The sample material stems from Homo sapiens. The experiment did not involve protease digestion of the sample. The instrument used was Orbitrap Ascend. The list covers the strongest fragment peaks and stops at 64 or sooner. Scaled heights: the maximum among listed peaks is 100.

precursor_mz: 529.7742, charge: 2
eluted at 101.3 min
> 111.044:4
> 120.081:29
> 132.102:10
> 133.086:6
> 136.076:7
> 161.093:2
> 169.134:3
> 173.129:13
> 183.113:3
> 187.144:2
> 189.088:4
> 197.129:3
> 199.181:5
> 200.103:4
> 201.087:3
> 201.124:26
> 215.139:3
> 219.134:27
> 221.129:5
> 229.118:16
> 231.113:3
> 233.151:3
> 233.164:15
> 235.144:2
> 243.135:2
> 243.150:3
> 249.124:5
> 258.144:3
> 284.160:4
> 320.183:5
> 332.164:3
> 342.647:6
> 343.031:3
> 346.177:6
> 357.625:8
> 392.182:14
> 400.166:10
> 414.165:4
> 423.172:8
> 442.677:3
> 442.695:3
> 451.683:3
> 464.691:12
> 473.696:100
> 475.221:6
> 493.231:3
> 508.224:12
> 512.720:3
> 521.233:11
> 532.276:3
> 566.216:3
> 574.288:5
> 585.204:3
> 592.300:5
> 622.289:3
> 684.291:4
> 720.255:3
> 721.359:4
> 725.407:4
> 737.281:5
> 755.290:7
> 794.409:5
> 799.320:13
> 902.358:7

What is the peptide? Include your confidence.
VEYVTFTSI (0.98)

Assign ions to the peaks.
  120.08 F immonium
  132.10 y1
  136.08 Y immonium
  201.12 a2
  219.13 y2
  229.12 b2
  320.18 y3
  392.18 b3
  493.23 internal EYVT
  574.29 b5-H2O
  592.30 b5
  721.36 b6-H2O

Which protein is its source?
NADPH oxidase 1 (NOX1, Q9Y5S8), residues 165 to 173.

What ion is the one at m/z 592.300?
m/z 592.300 is b5: the first 5 residues (VEYVT), charge 1+.